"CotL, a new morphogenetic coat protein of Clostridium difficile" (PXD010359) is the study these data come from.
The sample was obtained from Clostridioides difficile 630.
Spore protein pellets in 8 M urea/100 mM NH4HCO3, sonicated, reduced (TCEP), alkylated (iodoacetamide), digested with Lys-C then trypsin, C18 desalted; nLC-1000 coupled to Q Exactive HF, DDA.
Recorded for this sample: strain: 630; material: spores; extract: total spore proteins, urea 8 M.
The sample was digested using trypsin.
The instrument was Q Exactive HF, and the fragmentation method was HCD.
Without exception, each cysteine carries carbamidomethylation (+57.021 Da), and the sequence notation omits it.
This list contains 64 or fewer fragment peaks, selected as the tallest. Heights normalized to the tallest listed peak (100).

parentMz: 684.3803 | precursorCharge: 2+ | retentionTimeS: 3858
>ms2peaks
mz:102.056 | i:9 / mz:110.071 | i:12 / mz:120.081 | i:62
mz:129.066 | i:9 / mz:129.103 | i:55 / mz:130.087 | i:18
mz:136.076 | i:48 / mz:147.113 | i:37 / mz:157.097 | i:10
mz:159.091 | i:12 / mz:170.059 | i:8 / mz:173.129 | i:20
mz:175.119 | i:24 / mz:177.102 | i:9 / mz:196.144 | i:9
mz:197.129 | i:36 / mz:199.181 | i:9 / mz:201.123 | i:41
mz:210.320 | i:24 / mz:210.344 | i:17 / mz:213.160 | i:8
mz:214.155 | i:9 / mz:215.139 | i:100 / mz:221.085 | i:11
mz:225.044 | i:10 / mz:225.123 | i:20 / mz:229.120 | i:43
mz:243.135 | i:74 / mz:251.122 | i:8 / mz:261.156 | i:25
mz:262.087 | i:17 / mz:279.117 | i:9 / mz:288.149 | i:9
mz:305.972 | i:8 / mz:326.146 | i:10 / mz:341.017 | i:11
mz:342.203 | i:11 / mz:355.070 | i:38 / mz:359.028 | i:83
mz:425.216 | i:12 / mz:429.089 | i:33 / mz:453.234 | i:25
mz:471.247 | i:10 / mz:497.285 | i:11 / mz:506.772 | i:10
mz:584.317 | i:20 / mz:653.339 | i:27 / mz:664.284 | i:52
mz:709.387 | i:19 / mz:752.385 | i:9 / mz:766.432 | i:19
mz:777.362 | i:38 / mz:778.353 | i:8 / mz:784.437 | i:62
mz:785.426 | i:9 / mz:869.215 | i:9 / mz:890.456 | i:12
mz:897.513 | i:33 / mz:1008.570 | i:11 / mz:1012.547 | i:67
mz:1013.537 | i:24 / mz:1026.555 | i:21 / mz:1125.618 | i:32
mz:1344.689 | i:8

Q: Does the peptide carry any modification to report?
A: No, none to report.

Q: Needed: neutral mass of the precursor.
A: The m/z less the proton mass (1.00728), all multiplied by 2, is 1366.746 Da.

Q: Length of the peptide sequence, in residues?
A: Number of residues: 12.

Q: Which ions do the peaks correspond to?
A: a1 = 102.056; Imm-H = 110.071; y1-H2O = 129.103; y1-NH3 = 130.087; y1 = 147.113; a2 = 215.139; b2-H2O = 225.123; b2 = 243.135; y2 = 261.156; int(TSH) = 326.146; int(LID) = 342.203; int(VTSH) = 425.216; b4-H2O = 453.234; b4 = 471.247; y4 = 497.285; y9^2+ = 506.772; y5 = 584.317; b7-H2O = 766.432; b7 = 784.437; y8 = 897.513; y9 = 1012.547; y10 = 1125.618

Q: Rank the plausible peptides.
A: ELIDLVTSHVNK [high, 99%]

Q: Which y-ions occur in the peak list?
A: y1, y2, y4, y5, y8, y9 and y10.